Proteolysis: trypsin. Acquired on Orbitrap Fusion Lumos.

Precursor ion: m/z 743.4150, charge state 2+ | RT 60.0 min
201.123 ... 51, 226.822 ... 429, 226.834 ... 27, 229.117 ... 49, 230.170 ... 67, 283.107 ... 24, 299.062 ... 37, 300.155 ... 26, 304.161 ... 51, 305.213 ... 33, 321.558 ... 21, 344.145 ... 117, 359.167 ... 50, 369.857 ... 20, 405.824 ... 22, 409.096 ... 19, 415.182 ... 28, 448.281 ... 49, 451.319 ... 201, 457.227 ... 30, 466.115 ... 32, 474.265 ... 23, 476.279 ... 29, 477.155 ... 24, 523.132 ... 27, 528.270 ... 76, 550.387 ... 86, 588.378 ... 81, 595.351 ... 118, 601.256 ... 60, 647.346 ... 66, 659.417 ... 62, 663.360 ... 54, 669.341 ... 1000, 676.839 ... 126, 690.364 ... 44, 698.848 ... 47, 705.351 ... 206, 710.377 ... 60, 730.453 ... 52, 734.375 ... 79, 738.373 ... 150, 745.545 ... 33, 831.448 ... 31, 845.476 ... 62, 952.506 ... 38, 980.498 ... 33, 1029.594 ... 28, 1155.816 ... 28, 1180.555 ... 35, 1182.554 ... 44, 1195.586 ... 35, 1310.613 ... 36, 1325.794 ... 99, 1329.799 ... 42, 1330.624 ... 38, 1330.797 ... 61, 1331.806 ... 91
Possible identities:
1) DIDLALDAAHK[TMTpro] (99%)
PTMs: a TMTpro tag on K11; Theoretical neutral mass: 1484.8159 Da; Precursor error: -0.3 ppm; Share of listed intensity explained: 22%; Bond coverage: 9 of 10; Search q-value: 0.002; Observed mass: 1484.815 Da
Interpreted peaks:
- a2, 201.123
- b2, 229.117
- int DLA, 300.155
- cleaved tag, 305.213
- b3, 344.145
- y1, 451.319
- b4, 457.227
- b5, 528.270
- y2, 588.378
- y3, 659.417
- y4, 730.453
- b7-H2O, 738.373
- y5, 845.476
- y7, 1029.594